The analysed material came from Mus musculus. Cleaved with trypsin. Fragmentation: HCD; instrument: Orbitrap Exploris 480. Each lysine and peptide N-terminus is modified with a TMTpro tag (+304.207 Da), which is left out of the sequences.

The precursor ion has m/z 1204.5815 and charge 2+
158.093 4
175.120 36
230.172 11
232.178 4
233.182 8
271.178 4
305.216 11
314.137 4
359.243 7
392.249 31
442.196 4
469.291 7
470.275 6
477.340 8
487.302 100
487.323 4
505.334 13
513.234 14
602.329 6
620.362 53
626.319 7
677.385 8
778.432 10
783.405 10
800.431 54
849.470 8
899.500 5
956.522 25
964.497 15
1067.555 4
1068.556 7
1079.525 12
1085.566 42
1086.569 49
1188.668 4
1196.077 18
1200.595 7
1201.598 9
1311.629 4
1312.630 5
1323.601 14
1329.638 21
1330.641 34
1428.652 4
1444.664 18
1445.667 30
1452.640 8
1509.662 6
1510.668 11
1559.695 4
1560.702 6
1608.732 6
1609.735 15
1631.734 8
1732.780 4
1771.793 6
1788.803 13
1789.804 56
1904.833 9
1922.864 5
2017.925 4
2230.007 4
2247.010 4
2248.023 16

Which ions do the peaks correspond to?
175.120 (y1 +R), 359.243 (y3 +AI), 487.302 (y4 +Q), 602.329 (y5 +D), 800.431 (y7 +PT), 899.500 (y8 +V), 956.522 (y9 +G), 1085.566 (y10 +E), 1200.595 (y11 +D), 1329.638 (y12 +E), 1444.664 (y13 +D), 1559.695 (y14 +D), 1788.803 (y17 +GTA), 392.249 (b1 +S), 505.334 (b2 +I), 620.362 (b3 +D), 677.385 (b4 +G), 778.432 (b5 +T), 849.470 (b6 +A), 964.497 (b7 +D), 1079.525 (b8 +D), 1323.601 (b10 +ED), 1452.640 (b11 +E), 1509.662 (b12 +G), 1608.732 (b13 +V), 158.093 (y1-NH3), 271.178 (y2-NH3), 469.291 (y4-H2O), 470.275 (y4-NH3), 783.405 (y7-NH3), 1067.555 (y10-H2O), 1311.629 (y12-H2O), 487.323 (b2-H2O), 477.340 (a2), 1196.077 (p-NH3++), 314.137 (internal PTD), 442.196 (internal PTDQ), 513.234 (internal PTDQA), 626.319 (internal PTDQAI), 305.216 (whole tag), 1086.569 (y10 13C), 1201.598 (y11 13C), 1312.630 (y12-H2O 13C), 1330.641 (y12 13C), 1445.667 (y13 13C), 1510.668 (b12 13C), 1560.702 (y14 13C)

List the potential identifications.
SIDGTADDEDEGVPTDQAIR
Conf.: 0.99

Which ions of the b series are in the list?
b1, b2, b3, b4, b5, b6, b7, b8, b10, b11, b12 and b13.

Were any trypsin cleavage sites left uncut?
It has none.

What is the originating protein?
Sister chromatid cohesion protein PDS5 homolog B (Pds5b, Q4VA53), residues 628 to 647.

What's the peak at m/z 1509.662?
The ion b12 accounts for m/z 1509.662: the first 12 residues (SIDGTADDEDEG), charge 1+.